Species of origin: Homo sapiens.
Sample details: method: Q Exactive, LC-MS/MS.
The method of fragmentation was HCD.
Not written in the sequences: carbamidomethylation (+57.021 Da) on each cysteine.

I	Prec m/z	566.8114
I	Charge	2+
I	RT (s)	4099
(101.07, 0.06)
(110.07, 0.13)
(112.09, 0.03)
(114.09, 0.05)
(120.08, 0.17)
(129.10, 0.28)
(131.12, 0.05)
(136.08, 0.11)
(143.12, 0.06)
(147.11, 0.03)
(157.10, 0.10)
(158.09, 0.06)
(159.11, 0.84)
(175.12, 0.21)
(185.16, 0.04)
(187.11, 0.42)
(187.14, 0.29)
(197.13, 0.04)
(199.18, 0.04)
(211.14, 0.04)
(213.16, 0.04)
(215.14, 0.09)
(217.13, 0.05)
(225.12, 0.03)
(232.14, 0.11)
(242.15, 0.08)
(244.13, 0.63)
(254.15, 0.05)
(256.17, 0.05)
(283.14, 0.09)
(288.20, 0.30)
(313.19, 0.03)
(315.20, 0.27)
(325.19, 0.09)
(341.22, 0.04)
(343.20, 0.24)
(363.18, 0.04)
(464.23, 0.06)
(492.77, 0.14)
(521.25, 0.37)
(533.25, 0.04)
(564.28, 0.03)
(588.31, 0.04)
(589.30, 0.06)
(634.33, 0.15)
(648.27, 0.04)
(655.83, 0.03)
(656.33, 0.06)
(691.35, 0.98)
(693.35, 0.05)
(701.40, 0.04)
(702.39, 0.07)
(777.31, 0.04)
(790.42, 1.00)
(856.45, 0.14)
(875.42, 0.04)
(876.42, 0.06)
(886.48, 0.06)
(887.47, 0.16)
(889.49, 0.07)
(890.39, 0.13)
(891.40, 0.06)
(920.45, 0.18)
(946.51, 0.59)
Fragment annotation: 112.09 (imm(R-NH3)); 129.10 (internal VG-CO); 157.10 (internal VG); 158.09 (y1-NH3+); 159.11 (a2+); 175.12 (y1+); 187.11 (b2+); 232.14 (y2+); 244.13 (b3+); 256.17 (internal VGV); 313.19 (internal GVVG); 315.20 (a4+); 325.19 (b4-H2O+); 343.20 (b4+); 363.18 (y3+); 464.23 (y4+); 521.25 (y5+); 634.33 (y6+); 691.35 (y7+); 790.42 (y8+); 889.49 (y9+); 946.51 (y10+)
Peptide: SVGVVGLGTMGR - 0.99
Formula: C47H85N15O15S
Matched intensity: 67%
Bonds covered: 10 of 11
From protein: Peroxisomal bifunctional enzyme (EHHADH, Q08426)
Residues: 299-310
Protein's organism: Homo sapiens
Observed mass: 1131.608 Da
Order not fixed by the main ion series: S1-V2